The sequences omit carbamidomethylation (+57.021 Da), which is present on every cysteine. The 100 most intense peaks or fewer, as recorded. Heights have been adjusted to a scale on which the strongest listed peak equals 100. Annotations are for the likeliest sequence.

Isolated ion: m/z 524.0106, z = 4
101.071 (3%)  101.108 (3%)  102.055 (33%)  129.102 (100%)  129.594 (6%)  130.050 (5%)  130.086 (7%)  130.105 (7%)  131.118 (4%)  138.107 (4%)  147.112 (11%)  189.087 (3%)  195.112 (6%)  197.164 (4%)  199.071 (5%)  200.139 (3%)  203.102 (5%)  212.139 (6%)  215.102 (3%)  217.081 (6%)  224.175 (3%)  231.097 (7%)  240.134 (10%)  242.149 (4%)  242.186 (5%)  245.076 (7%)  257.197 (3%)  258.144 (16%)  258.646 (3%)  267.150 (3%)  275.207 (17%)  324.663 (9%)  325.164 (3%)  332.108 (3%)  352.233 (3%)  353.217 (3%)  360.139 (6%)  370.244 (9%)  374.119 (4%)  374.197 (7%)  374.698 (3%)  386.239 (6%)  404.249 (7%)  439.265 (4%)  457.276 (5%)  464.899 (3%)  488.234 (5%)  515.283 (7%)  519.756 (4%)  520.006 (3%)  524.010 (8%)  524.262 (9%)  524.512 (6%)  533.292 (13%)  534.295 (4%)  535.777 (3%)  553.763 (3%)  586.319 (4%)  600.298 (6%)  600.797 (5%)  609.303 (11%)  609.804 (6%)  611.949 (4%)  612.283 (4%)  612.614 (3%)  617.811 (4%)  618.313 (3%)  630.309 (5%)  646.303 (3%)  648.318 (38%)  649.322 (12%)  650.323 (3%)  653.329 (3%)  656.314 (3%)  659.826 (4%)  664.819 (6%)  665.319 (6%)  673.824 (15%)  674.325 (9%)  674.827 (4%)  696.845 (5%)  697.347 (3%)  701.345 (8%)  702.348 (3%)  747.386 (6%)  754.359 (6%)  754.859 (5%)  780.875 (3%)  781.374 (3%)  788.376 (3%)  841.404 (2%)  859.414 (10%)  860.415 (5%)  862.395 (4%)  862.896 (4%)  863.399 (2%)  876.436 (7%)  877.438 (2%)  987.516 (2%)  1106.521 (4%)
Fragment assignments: 129.10 (y1-H2O) | 648.32 (y5) | 102.06 (E immonium) | 275.21 (y2) | 258.14 (y4-H2O++) | 673.82 (b12++) | 533.29 (y4) | 649.32 (y5 13C) | 147.11 (y1) | 609.30 (b11++) | 859.41 (b8) | 324.66 (y5++) | 674.33 (b12++ 13C) | 524.26 (p++++ 13C) | 370.24 (b3) | 701.35 (b6) | 524.01 (p++++) | 130.09 (y1-NH3) | 404.25 (y3) | 231.10 (internal TE) | 876.44 (y7) | 245.08 (internal ED) | 374.20 (y6++) | 515.28 (y4-H2O) | 386.24 (y3-H2O) | 754.36 (y13++) | 217.08 (internal SE) | 664.82 (b12-H2O++) | 609.80 (b11++ 13C) | 129.59 (y2-NH3++) | 665.32 (b12-H2O++ 13C) | 747.39 (y6) | 360.14 (internal TEE) | 600.30 (b11-H2O++) | 524.51 (p++++ 13C2) | 203.10 (internal TE-CO) | 457.28 (b4) | 860.42 (b8 13C) | 630.31 (y5-H2O) | 696.85 (y12++) | 754.86 (y13++ 13C) | 242.19 (b2) | 600.80 (b11-H2O++ 13C) | 199.07 (internal SE-H2O) | 488.23 (internal KTEE) | 242.15 (internal LQ) | 138.11 (y2++) | 862.90 (y15++ 13C) | 862.40 (y15++) | 374.12 (internal DEE) | 439.27 (b4-H2O) | 586.32 (b5) | 674.83 (b12++ 13C2) | 519.76 (p-NH3++++) | 617.81 (y10++) | 1106.52 (y9) | 534.30 (y4 13C) | 101.11 (a1) | 200.14 (internal AK) | 702.35 (b6 13C) | 553.76 (y9++) | 697.35 (y12++ 13C) | 374.70 (y6++ 13C) | 653.33 (y11++) | 325.16 (y5++ 13C) | 352.23 (b3-H2O) | 258.65 (y4-H2O++ 13C) | 353.22 (b3-NH3) | 464.90 (y12+++) | 267.15 (y4++) | 189.09 (internal SE-CO) | 257.20 (y2-H2O) | 520.01 (p-NH3++++ 13C) | 332.11 (internal SED) | 618.31 (y10++ 13C) | 780.88 (b14++) | 788.38 (b7) | 101.07 (Q immonium) | 215.10 (internal VD) | 650.32 (y5 13C2) | 781.37 (b14++ 13C) | 535.78 (b10-H2O++) | 224.18 (b2-H2O) | 841.40 (b8-H2O) | 877.44 (y7 13C) | 863.40 (y15++ 13C2) | 987.52 (b9)
Best candidate: KLQSEDSAKTEEVDEEKK
Match confidence: 0.99
Other contenders: none close
Mass error: -1.9 ppm; Explained intensity: 91%; Protein match: Tyrosine-protein kinase BAZ1B (BAZ1B, Q9UIG0); Species: Homo sapiens; Precursor neutral mass: 2092.013 Da; Order not shown by the fragments: K1-L2, T10-E11

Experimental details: The analysed material came from Homo sapiens. The sample: method: strong cation exchange fractionation; extract: strong cation exchange peptide fraction; fraction: SCX fraction 4. Proteolysis was carried out with trypsin. The method of fragmentation was HCD.